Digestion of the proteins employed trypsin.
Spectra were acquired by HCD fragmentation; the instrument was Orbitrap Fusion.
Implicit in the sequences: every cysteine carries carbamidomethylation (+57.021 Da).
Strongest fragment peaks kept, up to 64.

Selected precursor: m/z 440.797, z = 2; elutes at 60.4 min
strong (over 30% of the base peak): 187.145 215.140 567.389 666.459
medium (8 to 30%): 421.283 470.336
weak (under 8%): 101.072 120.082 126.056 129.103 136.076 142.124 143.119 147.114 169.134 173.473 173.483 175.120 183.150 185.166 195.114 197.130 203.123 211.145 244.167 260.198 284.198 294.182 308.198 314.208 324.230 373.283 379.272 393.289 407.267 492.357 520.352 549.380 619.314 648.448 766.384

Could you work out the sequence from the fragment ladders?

Precursor: m/z 440.797; charge: 2+; neutral mass: 879.579 Da.

The y series is read from the C-terminus and starts from water plus a proton (19.018):
y1 147.114: +128.096 = K
y2 260.198: +113.084 = L/I
y3 373.283: +113.085 = L/I
y4 470.336: +97.053 = P
y5 567.389: +97.053 = P
y6 666.459: +99.070 = V
MH+ exceeds the last y ion by 214.13, corresponding to a mass that would fit L/I + T

b series, read from the N-terminus, beginning at a proton (1.007):
b2 215.140: +214.133 = a mass that would fit L/I + T
b3 314.208: +99.068 = V

What the steps support is <214.133>VPPLLK; they leave the rest open. L stands for leucine or isoleucine, which have the same mass.

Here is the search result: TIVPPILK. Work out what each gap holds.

214.133: TI, 214.132 by calculation
Whole peptide: calculated 879.579 Da, measured 879.579.

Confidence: 0.99
Annotation: [(147.11, "y1"), (260.20, "y2"), (373.28, "y3"), (470.34, "y4"), (567.39, "y5"), (284.20, "y5^2+"), (666.46, "y6"), (215.14, "b2"), (314.21, "b3"), (129.10, "y1-H2O"), (197.13, "b2-H2O"), (187.15, "a2"), (183.15, "PI-CO internal"), (195.11, "PP internal"), (211.15, "PI internal"), (294.18, "VPP internal"), (308.20, "PPI internal"), (324.23, "PIL internal"), (407.27, "IVPP internal"), (421.28, "PPIL internal")]